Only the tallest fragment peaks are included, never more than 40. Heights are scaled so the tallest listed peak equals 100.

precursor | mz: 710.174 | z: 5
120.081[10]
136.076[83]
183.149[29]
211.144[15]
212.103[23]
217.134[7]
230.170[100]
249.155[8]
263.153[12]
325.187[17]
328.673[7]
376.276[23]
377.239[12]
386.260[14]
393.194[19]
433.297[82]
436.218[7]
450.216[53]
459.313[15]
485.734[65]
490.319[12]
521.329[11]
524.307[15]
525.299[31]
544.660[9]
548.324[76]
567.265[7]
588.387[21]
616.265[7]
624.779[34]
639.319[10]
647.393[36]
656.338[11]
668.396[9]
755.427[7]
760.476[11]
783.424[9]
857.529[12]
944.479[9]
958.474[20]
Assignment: [TMT6plex]-GTHMENAYDFYK[TMT6plex]PNLASEYPLVDGK[TMT6plex]
Match confidence: 90%
Not ruled out: none found
Matched intensity: 86%
Cleavages seen: 14 of 24
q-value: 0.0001
Protein's organism: Mus musculus
Order taken from the database: G1-H3, F10-K12, P13-Y19
Ions assigned:
376.276  y(1) +K[TMT6plex]
433.297  y(2) +G
548.324  y(3) +D
647.393  y(4) +V
760.476  y(5) +L
857.529  y(6) +P
525.299  b(3) +[TMT6plex]-GTH
263.153  b(3) 2+
656.338  b(4) +M
328.673  b(4) 2+
393.194  b(5) 2+ +E
450.216  b(6) 2+ +N
485.734  b(7) 2+ +A
567.265  b(8) 2+ +Y
624.779  b(9) 2+ +D
958.474  b(12) 2+ +FYK[TMT6plex]
639.319  b(12) 3+
616.265  b(9)-NH3 2+
183.149  internal-PL-CO
211.144  internal-PL
212.103  internal-PN
325.187  internal-PNL
521.329  internal-YK[TMT6plex]
668.396  internal-FYK[TMT6plex]
783.424  internal-DFYK[TMT6plex]
120.081  imm. F
136.076  imm. Y
230.170  intact tag

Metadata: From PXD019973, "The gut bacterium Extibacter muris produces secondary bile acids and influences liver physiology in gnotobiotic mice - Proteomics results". The sample was prepared from Mus musculus. Mice were colonized from birth with the minimal microbiota Oligo-MM with or without Extibacter muris and fed a low-fat or high-fat diet for eight weeks. Liver proteomes were measured by TMT-labelled untargeted proteomics to assess the effect of E. muris colonization. Sample details: material: liver. Proteins were subjected to digestion with trypsin. Recorded on Q Exactive HF.